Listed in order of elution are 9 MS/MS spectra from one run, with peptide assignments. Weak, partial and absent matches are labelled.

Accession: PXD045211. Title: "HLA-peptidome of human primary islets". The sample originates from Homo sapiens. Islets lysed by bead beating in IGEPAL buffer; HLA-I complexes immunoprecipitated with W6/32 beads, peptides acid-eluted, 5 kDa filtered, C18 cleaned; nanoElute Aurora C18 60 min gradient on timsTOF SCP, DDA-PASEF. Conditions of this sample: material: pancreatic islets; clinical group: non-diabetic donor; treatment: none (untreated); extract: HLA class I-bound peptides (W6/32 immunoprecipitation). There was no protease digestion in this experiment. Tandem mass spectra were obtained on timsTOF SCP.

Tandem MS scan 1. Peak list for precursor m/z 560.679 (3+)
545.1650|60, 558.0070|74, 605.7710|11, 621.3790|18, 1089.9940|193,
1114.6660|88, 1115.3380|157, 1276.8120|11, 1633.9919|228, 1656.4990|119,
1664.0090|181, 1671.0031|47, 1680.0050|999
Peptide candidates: unknown
Neutral mass: 1679.015 Da

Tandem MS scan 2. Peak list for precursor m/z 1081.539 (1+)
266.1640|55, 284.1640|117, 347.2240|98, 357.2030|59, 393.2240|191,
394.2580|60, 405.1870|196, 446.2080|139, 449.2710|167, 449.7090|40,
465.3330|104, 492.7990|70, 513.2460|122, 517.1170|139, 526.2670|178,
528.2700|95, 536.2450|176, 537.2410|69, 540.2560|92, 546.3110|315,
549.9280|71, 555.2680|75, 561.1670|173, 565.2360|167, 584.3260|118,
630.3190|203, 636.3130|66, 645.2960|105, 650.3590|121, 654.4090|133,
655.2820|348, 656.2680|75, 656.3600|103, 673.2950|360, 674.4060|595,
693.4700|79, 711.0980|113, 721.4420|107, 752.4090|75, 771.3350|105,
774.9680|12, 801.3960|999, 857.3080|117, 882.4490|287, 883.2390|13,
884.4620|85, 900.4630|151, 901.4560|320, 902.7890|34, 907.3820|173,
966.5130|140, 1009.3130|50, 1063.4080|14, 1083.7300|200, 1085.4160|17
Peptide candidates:
1) DYEKHKVY | 95%
Backbone bonds with an ion: 6 of 7 | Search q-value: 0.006 | Neutral mass: 1080.532 Da
Peak labels: 801.3960 (b6) | 674.4060 (y5) | 673.2950 (b5) | 655.2820 (b5-H2O) | 546.3110 (y4) | 882.4490 (b7-H2O) | 536.2450 (b4) | 900.4630 (b7) | 966.5130 (y7) | 645.2960 (a5) | 656.2680 (b5-NH3) | 537.2410 (b4+i) | 394.2580 (int KHK) | 266.1640 (int KH)

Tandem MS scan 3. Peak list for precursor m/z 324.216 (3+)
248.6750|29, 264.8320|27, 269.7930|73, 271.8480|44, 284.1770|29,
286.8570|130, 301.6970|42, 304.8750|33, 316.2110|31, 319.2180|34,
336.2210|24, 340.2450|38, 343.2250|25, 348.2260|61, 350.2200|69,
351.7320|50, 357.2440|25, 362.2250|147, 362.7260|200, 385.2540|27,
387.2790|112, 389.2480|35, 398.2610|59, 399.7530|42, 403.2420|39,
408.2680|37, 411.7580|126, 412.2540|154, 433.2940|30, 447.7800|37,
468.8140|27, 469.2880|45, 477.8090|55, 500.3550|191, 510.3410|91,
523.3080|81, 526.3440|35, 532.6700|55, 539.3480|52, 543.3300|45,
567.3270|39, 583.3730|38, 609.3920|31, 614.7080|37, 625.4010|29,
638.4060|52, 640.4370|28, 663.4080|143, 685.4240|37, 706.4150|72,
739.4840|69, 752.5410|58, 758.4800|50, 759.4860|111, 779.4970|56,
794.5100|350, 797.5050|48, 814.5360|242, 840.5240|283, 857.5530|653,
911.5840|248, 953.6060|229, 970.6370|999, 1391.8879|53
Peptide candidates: none found
Neutral mass: 969.626 Da

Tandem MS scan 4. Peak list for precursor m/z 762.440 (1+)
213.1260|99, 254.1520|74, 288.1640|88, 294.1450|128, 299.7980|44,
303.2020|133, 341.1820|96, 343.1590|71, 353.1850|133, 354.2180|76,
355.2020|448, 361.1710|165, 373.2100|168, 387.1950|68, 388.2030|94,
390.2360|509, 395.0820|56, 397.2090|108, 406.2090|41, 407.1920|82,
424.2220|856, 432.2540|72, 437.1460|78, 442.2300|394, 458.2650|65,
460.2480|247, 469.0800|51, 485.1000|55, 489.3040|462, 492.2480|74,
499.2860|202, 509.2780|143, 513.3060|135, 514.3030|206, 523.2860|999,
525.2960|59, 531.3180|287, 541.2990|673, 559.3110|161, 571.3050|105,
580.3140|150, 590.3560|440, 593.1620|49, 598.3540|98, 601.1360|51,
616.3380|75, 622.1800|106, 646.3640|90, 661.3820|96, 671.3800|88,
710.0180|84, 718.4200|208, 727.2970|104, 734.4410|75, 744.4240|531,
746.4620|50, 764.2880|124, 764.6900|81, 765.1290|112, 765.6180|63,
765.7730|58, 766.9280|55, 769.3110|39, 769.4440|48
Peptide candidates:
1) TATVSVGK | 98%
Backbone bonds with an ion: 7 of 7 | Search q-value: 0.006 | Neutral mass: 761.433 Da
Peak labels: 541.2990 (b6-H2O) | 744.4240 (p-H2O) | 390.2360 (y4) | 489.3040 (y5) | 355.2020 (b4-H2O) | 590.3560 (y6) | 442.2300 (b5-H2O) | 531.3180 (a6) | 460.2480 (b5) | 373.2100 (b4) | 559.3110 (b6) | 303.2020 (y3) | 661.3820 (y7) | 616.3380 (b7) | 432.2540 (a5)

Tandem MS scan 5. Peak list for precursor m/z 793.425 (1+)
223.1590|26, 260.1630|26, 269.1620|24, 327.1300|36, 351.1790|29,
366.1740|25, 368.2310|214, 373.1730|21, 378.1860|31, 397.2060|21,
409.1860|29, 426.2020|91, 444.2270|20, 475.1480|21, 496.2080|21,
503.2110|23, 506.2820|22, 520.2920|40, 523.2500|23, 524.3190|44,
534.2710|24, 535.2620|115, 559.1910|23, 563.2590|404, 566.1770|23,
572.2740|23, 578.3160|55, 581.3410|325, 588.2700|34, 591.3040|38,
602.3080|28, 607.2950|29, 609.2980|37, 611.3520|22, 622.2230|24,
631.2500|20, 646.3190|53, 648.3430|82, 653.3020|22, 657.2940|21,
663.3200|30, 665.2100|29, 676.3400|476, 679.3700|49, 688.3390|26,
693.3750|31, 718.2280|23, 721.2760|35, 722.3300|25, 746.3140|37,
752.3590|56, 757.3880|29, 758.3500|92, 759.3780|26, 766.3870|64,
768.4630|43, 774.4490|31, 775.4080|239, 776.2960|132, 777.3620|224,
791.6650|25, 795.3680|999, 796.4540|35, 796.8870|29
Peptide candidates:
1) PDGGVHIV | 95%
Backbone bonds with an ion: 6 of 7 | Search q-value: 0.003 | Neutral mass: 792.418 Da
Peak labels: 676.3400 (b7) | 563.2590 (b6) | 581.3410 (y6) | 775.4080 (p-H2O) | 368.2310 (y3) | 535.2620 (a6) | 426.2020 (b5) | 648.3430 (a7) | 524.3190 (y5) | 327.1300 (b4) | 351.1790 (int GGVH)

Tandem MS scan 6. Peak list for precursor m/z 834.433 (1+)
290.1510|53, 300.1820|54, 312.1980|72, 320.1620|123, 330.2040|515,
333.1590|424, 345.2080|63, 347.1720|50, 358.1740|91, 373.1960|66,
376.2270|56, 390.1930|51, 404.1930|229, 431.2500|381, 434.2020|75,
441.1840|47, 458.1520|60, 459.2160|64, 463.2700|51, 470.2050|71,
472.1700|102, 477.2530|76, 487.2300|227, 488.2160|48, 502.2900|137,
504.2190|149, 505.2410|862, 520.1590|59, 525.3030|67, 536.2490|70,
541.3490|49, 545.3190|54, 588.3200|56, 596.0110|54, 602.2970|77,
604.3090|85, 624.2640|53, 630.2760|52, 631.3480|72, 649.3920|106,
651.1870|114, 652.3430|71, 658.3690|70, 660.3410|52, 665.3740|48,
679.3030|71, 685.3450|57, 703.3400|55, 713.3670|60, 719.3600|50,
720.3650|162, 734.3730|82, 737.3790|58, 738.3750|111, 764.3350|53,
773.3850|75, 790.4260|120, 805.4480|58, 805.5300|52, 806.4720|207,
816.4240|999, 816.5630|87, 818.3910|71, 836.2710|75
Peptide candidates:
1) NAFATPTI | 95%
Backbone bonds with an ion: 5 of 7 | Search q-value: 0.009 | Neutral mass: 833.426 Da
Peak labels: 816.4240 (p-H2O) | 505.2410 (b5) | 330.2040 (y3) | 333.1590 (b3) | 431.2500 (y4) | 404.1930 (b4) | 487.2300 (b5-H2O) | 502.2900 (y5) | 320.1620 (int FAT) | 602.2970 (b6) | 477.2530 (a5) | 631.3480 (y6-H2O) | 685.3450 (b7-H2O) | 703.3400 (b7) | 290.1510 (int AFA) | 488.2160 (b5-NH3)

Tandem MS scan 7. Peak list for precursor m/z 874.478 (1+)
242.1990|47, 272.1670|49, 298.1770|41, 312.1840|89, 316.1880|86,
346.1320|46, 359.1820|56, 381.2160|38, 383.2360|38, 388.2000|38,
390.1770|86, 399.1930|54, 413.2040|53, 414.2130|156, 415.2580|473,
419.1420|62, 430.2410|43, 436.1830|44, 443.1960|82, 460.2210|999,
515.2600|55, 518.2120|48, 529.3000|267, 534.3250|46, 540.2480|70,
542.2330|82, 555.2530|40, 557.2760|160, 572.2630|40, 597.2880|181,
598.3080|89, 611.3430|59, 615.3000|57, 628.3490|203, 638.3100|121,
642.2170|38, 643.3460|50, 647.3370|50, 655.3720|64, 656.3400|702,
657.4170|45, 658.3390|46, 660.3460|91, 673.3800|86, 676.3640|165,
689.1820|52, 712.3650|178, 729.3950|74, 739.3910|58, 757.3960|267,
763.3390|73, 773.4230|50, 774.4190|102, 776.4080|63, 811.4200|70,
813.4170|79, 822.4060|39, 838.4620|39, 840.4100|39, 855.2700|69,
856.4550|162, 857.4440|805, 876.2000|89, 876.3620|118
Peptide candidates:
1) TPFNPVTV | 98%
Backbone bonds with an ion: 7 of 7 | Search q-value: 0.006 | Neutral mass: 873.471 Da
Peak labels: 460.2210 (b4) | 857.4440 (p-NH3) | 656.3400 (b6) | 415.2580 (y4) | 529.3000 (y5) | 757.3960 (b7) | 628.3490 (a6) | 676.3640 (y6) | 856.4550 (p-H2O) | 557.2760 (b5) | 443.1960 (b4-NH3) | 729.3950 (a7) | 540.2480 (b5-NH3) | 739.3910 (b7-H2O) | 773.4230 (y7) | 298.1770 (int PVT)

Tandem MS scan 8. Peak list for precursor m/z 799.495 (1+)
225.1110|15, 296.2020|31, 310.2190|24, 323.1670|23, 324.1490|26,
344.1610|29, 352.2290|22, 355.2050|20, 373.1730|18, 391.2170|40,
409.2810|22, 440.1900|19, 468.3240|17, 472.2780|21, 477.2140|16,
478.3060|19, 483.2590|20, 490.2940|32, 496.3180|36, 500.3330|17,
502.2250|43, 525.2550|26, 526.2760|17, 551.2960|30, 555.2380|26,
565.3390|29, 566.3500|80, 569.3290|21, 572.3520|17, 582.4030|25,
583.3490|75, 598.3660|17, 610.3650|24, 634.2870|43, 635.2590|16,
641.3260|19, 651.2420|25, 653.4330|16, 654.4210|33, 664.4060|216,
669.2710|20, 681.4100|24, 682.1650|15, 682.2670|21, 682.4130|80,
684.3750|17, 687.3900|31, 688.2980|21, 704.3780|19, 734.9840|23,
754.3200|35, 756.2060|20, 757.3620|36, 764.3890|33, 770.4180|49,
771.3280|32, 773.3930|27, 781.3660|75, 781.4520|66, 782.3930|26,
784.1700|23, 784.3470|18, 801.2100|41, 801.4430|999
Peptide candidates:
1) LPVVSSVV | 95%
Backbone bonds with an ion: 5 of 7 | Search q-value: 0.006 | Neutral mass: 798.488 Da
Peak labels: 664.4060 (b7-H2O) | 682.4130 (b7) | 583.3490 (b6) | 391.2170 (y4) | 496.3180 (b5) | 654.4210 (a7) | 490.2940 (y5) | 296.2020 (int PVV) | 565.3390 (b6-H2O) | 310.2190 (b3) | 409.2810 (b4) | 472.2780 (y5-H2O) | 569.3290 (int PVVSSV) | 478.3060 (b5-H2O) | 468.3240 (a5)

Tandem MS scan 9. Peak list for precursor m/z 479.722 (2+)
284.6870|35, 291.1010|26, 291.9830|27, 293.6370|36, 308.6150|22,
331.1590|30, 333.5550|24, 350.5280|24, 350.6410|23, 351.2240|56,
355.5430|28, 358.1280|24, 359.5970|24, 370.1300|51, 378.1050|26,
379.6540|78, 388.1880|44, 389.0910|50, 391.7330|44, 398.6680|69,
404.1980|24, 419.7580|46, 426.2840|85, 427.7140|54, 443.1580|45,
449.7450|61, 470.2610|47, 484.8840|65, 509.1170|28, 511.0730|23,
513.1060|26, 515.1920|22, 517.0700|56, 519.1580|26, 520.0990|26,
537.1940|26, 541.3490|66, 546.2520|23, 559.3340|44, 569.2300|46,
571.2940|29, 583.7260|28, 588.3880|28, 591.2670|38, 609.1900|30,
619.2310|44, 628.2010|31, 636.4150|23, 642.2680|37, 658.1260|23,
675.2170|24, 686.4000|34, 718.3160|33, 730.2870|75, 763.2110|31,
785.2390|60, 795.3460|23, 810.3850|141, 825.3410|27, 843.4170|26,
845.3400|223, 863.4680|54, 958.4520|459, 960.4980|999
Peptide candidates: unassigned
Neutral mass: 957.429 Da